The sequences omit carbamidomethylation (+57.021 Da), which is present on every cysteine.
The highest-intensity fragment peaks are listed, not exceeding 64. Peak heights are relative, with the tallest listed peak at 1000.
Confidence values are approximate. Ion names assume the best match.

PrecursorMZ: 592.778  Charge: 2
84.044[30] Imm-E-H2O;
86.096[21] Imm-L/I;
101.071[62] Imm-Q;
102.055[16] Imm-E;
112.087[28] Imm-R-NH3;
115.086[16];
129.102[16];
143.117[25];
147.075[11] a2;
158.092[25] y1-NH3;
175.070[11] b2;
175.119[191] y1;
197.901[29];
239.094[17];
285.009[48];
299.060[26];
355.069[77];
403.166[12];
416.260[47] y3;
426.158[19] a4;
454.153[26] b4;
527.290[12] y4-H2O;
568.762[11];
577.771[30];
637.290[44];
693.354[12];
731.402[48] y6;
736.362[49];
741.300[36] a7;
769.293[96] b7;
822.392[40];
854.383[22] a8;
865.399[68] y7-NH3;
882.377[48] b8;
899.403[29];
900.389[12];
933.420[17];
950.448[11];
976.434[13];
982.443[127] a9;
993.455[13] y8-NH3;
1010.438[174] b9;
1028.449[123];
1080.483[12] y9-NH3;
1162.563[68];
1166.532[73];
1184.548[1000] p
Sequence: SSQEVSELQR plus a sodium ion in place of a proton (+21.982 Da), site not determined
Posterior probability: 90%
Precursor neutral mass: 1183.541 Da

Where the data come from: This one is from Schistosoma mansoni. Conditions of this sample: material: esophageal fragment of adult worm; time: adult, 45 days after mouse infection. Enzyme used for proteolysis: trypsin. Measurements were performed with Q Exactive HF as the instrument.